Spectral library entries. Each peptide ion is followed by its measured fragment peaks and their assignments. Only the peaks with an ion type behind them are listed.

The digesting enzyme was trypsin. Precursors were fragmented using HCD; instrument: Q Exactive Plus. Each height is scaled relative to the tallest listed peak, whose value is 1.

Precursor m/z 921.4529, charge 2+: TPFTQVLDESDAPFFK
120.081 (int. 1.000) (Imm-F)
129.102 (int. 0.513) (y1-18)
538.304 (int. 0.358) (y4)
294.181 (int. 0.295) (y2)
171.113 (int. 0.244) (a2)
147.113 (int. 0.235) (y1)
609.342 (int. 0.214) (y5)
346.176 (int. 0.204) (b3)
199.108 (int. 0.180) (b2)
130.086 (int. 0.175) (y1-17)
328.163 (int. 0.130) (b3-18)
1168.555 (int. 0.084) (y10)
429.213 (int. 0.082) (b4-18)
329.182 (int. 0.074) (int(TQV))
181.097 (int. 0.074) (b2-18)
392.199 (int. 0.073) (int(PFF))
940.438 (int. 0.062) (y8)
441.247 (int. 0.057) (y3)
1267.607 (int. 0.053) (y11)
Match confidence: high, 99%

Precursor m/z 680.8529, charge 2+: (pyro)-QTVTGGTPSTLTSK
129.102 (int. 1.000) (y1-18)
733.408 (int. 0.576) (y7)
147.113 (int. 0.461) (y1)
395.192 (int. 0.459) (b4-18)
217.118 (int. 0.384) (y2-17)
216.098 (int. 0.329) (int(TGG))
335.192 (int. 0.328) (y3)
413.203 (int. 0.302) (b4)
294.145 (int. 0.285) (b3-18)
130.086 (int. 0.246) (y1-17)
234.145 (int. 0.242) (y2)
948.498 (int. 0.165) (y10)
268.129 (int. 0.163) (int(TPS-18))
284.160 (int. 0.157) (a3)
452.212 (int. 0.153) (b5-18)
185.092 (int. 0.147) (a2)
930.490 (int. 0.138) (y10-18)
317.145 (int. 0.125) (int(TGGT))
213.087 (int. 0.111) (b2)
312.155 (int. 0.109) (b3)
286.139 (int. 0.107) (int(TPS))
636.361 (int. 0.099) (y6)
448.277 (int. 0.093) (y4)
198.087 (int. 0.091) (int(TGG-18))
Match confidence: high, 99%

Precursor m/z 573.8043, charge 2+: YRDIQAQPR
175.119 (int. 1.000) (y1)
136.076 (int. 0.762) (Imm-Y)
255.145 (int. 0.513) (y2-17)
158.092 (int. 0.399) (y1-17)
303.145 (int. 0.317) (b2-17)
272.171 (int. 0.278) (y2)
827.438 (int. 0.236) (y7)
875.434 (int. 0.200) (b7)
320.172 (int. 0.147) (b2)
712.410 (int. 0.147) (y6)
418.171 (int. 0.134) (b3-17)
435.197 (int. 0.131) (b3)
599.326 (int. 0.129) (y5)
471.268 (int. 0.117) (y4)
847.443 (int. 0.086) (a7)
676.339 (int. 0.082) (b5)
157.108 (int. 0.080) (y1-18)
747.376 (int. 0.070) (b6)
Match confidence: high, 99%

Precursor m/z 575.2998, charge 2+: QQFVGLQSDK
120.081 (int. 1.000) (Imm-F)
240.097 (int. 0.568) (b2-17)
647.335 (int. 0.482) (y6)
239.113 (int. 0.457) (b2-18)
129.102 (int. 0.384) (y1-18)
349.171 (int. 0.366) (y3)
147.113 (int. 0.328) (y1)
219.149 (int. 0.286) (int(FV-28))
387.165 (int. 0.284) (b3-17)
130.086 (int. 0.242) (y1-17)
460.203 (int. 0.166) (y4-17)
262.139 (int. 0.164) (y2)
542.272 (int. 0.134) (b5-18)
386.179 (int. 0.131) (b3-18)
746.403 (int. 0.131) (y7)
893.471 (int. 0.117) (y8)
477.230 (int. 0.109) (y4)
143.118 (int. 0.104) (int(GL-28))
299.171 (int. 0.102) (int(GLQ))
171.112 (int. 0.095) (int(GL))
459.218 (int. 0.093) (y4-18)
304.164 (int. 0.081) (int(FVG))
485.250 (int. 0.081) (b4-18)
257.124 (int. 0.079) (b2)
331.124 (int. 0.075) (int(QSD))
566.293 (int. 0.074) (p-18^2)
590.314 (int. 0.067) (y5)
655.355 (int. 0.065) (b6-18)
216.098 (int. 0.059) (int(QS))
242.149 (int. 0.056) (int(LQ))
198.087 (int. 0.055) (int(QS-18))
313.114 (int. 0.055) (int(QSD-18))
247.144 (int. 0.054) (int(FV))
244.129 (int. 0.048) (y2-18)
331.161 (int. 0.044) (y3-18)
783.413 (int. 0.035) (b7-18)
486.232 (int. 0.029) (b4-17)
Match confidence: high, 99%

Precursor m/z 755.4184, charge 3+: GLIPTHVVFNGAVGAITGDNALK
120.081 (int. 1.000) (Imm-F)
617.325 (int. 0.876) (y6)
718.368 (int. 0.740) (y7)
129.102 (int. 0.575) (y1-18)
959.515 (int. 0.550) (y10)
445.277 (int. 0.528) (y4)
147.113 (int. 0.510) (y1)
143.118 (int. 0.496) (a2)
130.086 (int. 0.410) (y1-17)
260.196 (int. 0.404) (y2)
831.455 (int. 0.396) (y8)
197.128 (int. 0.358) (int(IT-18))
228.134 (int. 0.355) (int(GAV))
435.236 (int. 0.348) (int(PTHV))
534.303 (int. 0.348) (int(PTHVV))
171.113 (int. 0.342) (b2)
157.097 (int. 0.316) (int(VG))
1206.664 (int. 0.301) (b12)
358.135 (int. 0.292) (int(GDNA))
157.133 (int. 0.263) (int(AI-28))
243.109 (int. 0.243) (int(NGA))
215.139 (int. 0.240) (int(IT))
336.167 (int. 0.235) (int(PTH))
262.118 (int. 0.222) (int(FN))
299.171 (int. 0.219) (int(NAL))
331.233 (int. 0.195) (y3)
186.087 (int. 0.180) (int(NA))
319.139 (int. 0.172) (int(FNG))
902.491 (int. 0.160) (y9)
560.305 (int. 0.160) (y5)
284.196 (int. 0.157) (b3)
185.128 (int. 0.153) (int(AI))
172.071 (int. 0.151) (int(NG))
817.495 (int. 0.136) (b8)
301.112 (int. 0.136) (int(DNA))
681.371 (int. 0.135) (int(PTHVVF))
287.099 (int. 0.135) (int(GDN))
242.150 (int. 0.133) (int(GAI))
1058.586 (int. 0.122) (y11)
187.144 (int. 0.115) (int(IT-28))
1135.626 (int. 0.112) (b11)
Match confidence: high, 99%